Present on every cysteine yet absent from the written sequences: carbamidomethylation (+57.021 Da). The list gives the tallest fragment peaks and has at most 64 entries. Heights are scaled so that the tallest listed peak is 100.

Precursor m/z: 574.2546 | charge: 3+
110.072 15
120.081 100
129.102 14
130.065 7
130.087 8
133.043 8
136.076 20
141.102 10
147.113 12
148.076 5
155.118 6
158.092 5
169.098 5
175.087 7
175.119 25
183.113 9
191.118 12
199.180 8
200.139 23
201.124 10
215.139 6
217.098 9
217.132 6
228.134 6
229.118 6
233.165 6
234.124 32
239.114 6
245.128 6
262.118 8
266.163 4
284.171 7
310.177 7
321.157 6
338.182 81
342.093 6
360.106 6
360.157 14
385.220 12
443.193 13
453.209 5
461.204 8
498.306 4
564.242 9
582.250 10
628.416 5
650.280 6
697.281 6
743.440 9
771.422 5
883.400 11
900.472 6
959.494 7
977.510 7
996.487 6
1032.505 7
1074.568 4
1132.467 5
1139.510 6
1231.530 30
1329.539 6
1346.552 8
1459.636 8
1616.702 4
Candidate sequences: none found
Neutral mass: 1719.742 Da

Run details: The study covers Spodoptera frugiperda and Trichoplusia ni. The sample: strain: Sf21; material: cells; extract: tryptic peptides, high pH reversed-phase prefractionated; method: MaxQuant Andromeda peak list, HCD FTMS. The proteins had been digested by trypsin. Fragment peaks have been charge-reduced to 1+ wherever their charge could be determined.